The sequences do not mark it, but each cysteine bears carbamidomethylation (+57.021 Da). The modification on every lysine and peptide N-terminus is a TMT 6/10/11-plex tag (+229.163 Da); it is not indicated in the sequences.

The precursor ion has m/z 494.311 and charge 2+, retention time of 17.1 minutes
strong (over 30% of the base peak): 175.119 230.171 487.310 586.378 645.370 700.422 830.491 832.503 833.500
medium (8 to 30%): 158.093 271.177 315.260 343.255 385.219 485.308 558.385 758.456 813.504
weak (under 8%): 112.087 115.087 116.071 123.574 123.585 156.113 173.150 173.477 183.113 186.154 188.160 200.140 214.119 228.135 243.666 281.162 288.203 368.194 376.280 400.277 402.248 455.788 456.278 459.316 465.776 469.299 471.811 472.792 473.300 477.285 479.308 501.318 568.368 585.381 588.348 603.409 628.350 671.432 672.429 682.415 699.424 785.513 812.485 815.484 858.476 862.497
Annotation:
175.119 → y1+
288.203 → y2+
402.248 → y3+
501.318 → y4+
588.348 → y5+
645.370 → y6+
343.255 → b1+
400.277 → b2+
487.310 → b3+
586.378 → b4+
700.422 → b5+
813.504 → b6+
158.093 → y1-NH3+
271.177 → y2-NH3+
385.219 → y3-NH3+
628.350 → y6-NH3+
469.299 → b3-H2O+
568.368 → b4-H2O+
682.415 → b5-H2O+
315.260 → a1+
459.316 → a3+
558.385 → a4+
672.429 → a5+
785.513 → a6+
485.308 → prec-H2O++
200.140 → internal NL-CO
214.119 → internal VN
228.135 → internal NL
112.087 → Imm-R-NH3
230.171 → intact tag
Candidate: LGSVNLR
Estimated probability: 0.99
Other possibilities: n/a
PTMs: only the fixed ones
Elemental formula: C40[13C]4H79N12[15N]O12
Calculated mass: 986.6076 Da
Bonds covered: 6 of 6
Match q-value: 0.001
Stretches of unproven order: none

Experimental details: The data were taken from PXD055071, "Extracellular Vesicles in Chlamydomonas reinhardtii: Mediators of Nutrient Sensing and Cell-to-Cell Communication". The biological material was derived from Chlamydomonas reinhardtii. Recorded for this sample: material: extracellular vesicles from culture medium. Digestion: trypsin. Measured on Orbitrap Fusion (HCD).